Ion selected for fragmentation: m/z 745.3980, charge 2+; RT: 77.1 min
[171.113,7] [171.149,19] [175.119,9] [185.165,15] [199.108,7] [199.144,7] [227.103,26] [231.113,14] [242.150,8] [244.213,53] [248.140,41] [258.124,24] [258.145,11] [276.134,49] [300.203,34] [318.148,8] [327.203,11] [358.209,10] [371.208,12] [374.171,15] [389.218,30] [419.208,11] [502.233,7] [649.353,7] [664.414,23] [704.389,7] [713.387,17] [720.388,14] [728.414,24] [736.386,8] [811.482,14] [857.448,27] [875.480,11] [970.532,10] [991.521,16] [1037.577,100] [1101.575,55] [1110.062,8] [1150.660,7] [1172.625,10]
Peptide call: QFIPEFPVIPM[Oxidation]R, 0.99
Mods: oxidation on M11; Elemental formula: C71H108N16O17S; Precursor mass error: +1.0 ppm; Share of listed intensity explained: 55%; Cleavages seen: 6 of 11; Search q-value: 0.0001; Protein match: Adhesin 112 (EhADH112) (EHI_181220, A0A8U0WNY2); Location: 4-15; Species: Entamoeba histolytica
Interpreted peaks:
[171.113,7][?] [171.149,19][?] [175.119,9][y(1)] [185.165,15][?] [199.108,7][?] [199.144,7][?] [227.103,26][?] [231.113,14][?] [242.150,8][?] [244.213,53][?] [248.140,41][a(2)] [258.124,24][b(2)-H2O] [258.145,11][?] [276.134,49][b(2)] [300.203,34][?] [318.148,8][?] [327.203,11][?] [358.209,10][?] [371.208,12][b(3)-H2O] [374.171,15][internal-PEF] [389.218,30][b(3)] [419.208,11][y(3)] [502.233,7][?] [649.353,7][?] [664.414,23][y(6)-CH4SO] [704.389,7][?] [713.387,17][?] [720.388,14][?] [728.414,24][y(6)] [736.386,8][precursor-H2O^2+] [811.482,14][y(7)-CH4SO] [857.448,27][?] [875.480,11][y(7)] [970.532,10][?] [991.521,16][?] [1037.577,100][y(9)-CH4SO] [1101.575,55][y(9)] [1110.062,8][?] [1150.660,7][y(10)-CH4SO] [1172.625,10][?]

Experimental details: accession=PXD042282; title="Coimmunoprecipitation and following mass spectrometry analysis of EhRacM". The origin of the sample is Entamoeba histolytica HM-1:IMSS. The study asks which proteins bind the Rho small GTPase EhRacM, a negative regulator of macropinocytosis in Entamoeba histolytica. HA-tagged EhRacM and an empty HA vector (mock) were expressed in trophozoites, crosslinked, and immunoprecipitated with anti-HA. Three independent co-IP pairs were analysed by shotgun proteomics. Sample details: strain: HM-1:IMSS; material: trophozoites; genotype: empty vector (pEhEx-HA mock); treatment: DSP crosslinking; medium: BIS medium; extract: anti-HA co-immunoprecipitation eluate. The digesting enzyme was trypsin. Instrument for these spectra: Orbitrap Fusion Lumos.